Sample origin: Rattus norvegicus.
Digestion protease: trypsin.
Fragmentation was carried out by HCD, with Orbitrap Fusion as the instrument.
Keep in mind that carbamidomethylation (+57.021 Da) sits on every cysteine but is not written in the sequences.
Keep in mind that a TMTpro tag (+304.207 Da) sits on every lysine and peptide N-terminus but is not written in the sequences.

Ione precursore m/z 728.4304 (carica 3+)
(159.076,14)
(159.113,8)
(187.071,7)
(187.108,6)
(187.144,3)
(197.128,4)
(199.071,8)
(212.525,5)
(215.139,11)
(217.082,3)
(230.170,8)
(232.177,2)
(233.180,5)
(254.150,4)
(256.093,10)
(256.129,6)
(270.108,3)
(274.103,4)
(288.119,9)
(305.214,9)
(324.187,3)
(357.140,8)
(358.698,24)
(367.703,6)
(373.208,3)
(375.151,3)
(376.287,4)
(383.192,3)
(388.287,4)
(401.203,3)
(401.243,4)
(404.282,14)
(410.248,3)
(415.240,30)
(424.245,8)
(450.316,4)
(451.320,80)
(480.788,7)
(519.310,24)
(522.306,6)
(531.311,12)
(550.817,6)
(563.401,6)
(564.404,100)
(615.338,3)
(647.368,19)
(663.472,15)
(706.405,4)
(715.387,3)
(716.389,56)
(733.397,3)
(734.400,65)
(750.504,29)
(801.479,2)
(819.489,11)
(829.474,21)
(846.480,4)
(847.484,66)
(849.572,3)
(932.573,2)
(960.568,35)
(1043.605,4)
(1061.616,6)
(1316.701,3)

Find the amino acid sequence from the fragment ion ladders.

A neutral mass of 2182.269 Da follows from the precursor at m/z 728.4304 with charge 3+.

Stepping through the y ions from the C-terminus, beginning from water plus a proton (19.018):
y1 451.320: +432.302 = K(+304.21)
y2 564.404: +113.084 = L/I
y3 663.472: +99.068 = V
y4 750.504: +87.032 = S
y5 849.572: +99.068 = V
What remains between the final y ion and the whole peptide (MH+)? 1333.70 = residues left unassigned

Stepping through the b ions from the N-terminus, beginning from a proton (1.007):
b1 404.282: +403.275 = V with the terminal +304.21
b2 519.310: +115.028 = D
b3 647.368: +128.058 = Q
b4 734.400: +87.032 = S
b5 847.484: +113.084 = L/I
b6 960.568: +113.084 = L/I
b7 1061.616: +101.048 = T

Given the precursor mass, the b ion at 1061.616 and the y ion at 849.572 break bonds that are 273.10 apart: a mass that would fit C(+57.02) + L/I, or S + W

Reading, N- to C-terminus: VDQSLLT[273.10 Da]VSVLK (unresolved stretches are given as masses). L = Leu or Ile.

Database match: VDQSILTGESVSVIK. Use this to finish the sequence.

- GES: calculated 273.096, observed 273.10
The peptide's calculated mass is 2182.271 Da.

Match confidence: 0.99
Fragment ions: TG internal at 159.076 | SV-28 internal at 159.113 | GE internal at 187.071 | SV internal at 187.108 | LT-28 internal at 187.144 | LT-18 internal at 197.128 | ES-18 internal at 199.071 | LT internal at 215.139 | ES internal at 217.082 | GES-18 internal at 256.093 | TGE-18 internal at 270.108 | GES internal at 274.103 | TGE internal at 288.119 | tag ion at 305.214 | SVSV internal at 373.208 | TGES internal at 375.151 | a1 at 376.287 | LTGE internal at 401.203 | b1 at 404.282 | y1 at 451.320 | b2 at 519.310 | y2 at 564.404 | b3 at 647.368 | y3 at 663.472 | a4 at 706.405 | b4-18 at 716.389 | b4 at 734.400 | y4 at 750.504 | a5 at 819.489 | b5-18 at 829.474 | b5 at 847.484 | y5 at 849.572 | a6 at 932.573 | b6 at 960.568 | b7-18 at 1043.605 | b7 at 1061.616 | b10-18 at 1316.701